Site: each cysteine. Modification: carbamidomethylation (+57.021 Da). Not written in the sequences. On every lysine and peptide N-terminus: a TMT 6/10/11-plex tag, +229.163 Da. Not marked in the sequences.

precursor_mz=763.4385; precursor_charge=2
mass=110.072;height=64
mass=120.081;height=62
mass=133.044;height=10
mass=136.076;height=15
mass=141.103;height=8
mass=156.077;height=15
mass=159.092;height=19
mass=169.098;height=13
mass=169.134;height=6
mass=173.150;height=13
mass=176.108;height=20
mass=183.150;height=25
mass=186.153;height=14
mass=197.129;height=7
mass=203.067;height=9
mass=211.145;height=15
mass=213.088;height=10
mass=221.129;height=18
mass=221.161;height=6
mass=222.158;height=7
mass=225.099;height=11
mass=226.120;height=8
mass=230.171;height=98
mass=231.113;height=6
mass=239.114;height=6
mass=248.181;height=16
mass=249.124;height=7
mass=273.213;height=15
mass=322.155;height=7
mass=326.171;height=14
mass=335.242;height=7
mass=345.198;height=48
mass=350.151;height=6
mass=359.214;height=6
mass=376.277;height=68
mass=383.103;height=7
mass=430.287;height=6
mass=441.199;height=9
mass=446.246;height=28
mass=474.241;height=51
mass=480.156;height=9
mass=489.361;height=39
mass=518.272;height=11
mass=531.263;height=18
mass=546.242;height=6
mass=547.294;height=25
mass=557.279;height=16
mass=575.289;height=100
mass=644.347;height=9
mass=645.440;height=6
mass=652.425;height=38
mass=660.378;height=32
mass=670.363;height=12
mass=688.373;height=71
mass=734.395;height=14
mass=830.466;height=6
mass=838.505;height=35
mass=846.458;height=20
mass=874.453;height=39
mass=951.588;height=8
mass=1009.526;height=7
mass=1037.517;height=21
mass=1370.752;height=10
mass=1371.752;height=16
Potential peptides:
  N[Deamidated]ETIWYLK, secure
Mods: deamidation on N1 | Calculated monoisotopic mass: 1524.8594 Da | Explained intensity: 60% | From protein: V-type proton ATPase subunit e 1 (Atp6v0e1, Q9CQD8) | Position in protein: 70-77 | Observed mass: 1524.862 Da | Residues whose order the peaks leave open: none
Labelled peaks:
376.277 y1
489.361 y2
652.425 y3
838.505 y4
951.588 y5
345.198 b1
474.241 b2
575.289 b3
688.373 b4
874.453 b5
1037.517 b6
557.279 b3-H2O
670.363 b4-H2O
446.246 a2
547.294 a3
660.378 a4
846.458 a5
1009.526 a6
322.155 internal-WY-CO
350.151 internal-WY
136.076 imm(Y)
159.092 imm(W)
230.171 cleaved tag

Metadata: The sample material stems from Mus musculus. Sample conditions: strain: C57BL/6J; material: pancreatic islets.